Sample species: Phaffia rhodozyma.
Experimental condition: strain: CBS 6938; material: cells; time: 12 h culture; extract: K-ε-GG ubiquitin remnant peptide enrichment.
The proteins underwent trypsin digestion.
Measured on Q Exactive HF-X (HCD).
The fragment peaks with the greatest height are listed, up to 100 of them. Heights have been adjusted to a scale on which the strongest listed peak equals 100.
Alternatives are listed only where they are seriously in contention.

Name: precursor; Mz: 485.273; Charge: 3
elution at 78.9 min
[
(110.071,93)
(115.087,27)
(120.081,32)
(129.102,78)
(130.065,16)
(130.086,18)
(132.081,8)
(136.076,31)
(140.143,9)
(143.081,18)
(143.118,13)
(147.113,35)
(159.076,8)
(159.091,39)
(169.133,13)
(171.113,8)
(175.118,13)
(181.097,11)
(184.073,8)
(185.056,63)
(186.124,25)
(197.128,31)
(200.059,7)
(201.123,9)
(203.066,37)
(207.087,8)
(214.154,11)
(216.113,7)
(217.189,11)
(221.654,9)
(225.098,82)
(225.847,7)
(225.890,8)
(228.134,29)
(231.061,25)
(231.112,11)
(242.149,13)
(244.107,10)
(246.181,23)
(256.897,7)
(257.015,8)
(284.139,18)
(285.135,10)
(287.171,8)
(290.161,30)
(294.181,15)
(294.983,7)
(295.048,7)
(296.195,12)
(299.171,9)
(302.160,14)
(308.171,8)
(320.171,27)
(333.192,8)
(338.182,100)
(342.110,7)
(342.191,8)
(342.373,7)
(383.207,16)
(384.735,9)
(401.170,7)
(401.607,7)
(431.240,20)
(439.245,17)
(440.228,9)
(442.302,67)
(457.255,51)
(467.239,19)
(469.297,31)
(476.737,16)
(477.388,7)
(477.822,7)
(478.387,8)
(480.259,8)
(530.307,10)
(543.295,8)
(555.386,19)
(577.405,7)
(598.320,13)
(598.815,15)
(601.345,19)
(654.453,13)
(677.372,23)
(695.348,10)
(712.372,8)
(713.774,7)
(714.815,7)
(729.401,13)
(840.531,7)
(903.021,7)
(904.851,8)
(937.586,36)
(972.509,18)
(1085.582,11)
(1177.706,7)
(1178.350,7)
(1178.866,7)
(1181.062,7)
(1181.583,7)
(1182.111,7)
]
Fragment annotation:
y1-H2O 129.102
y4 442.302
W immonium 159.091
a2 203.066
y8 937.586
y1 147.113
y8++ 469.297
b2 231.061
y2 246.181
y5 555.386
y1-NH3 130.086
y6 654.453
y4++ 221.654
y7 840.531
Top candidate: DDTGKPWVLPVVK
Estimated probability: 0.99
PTMs: none
Chemical formula: C68H108N16O19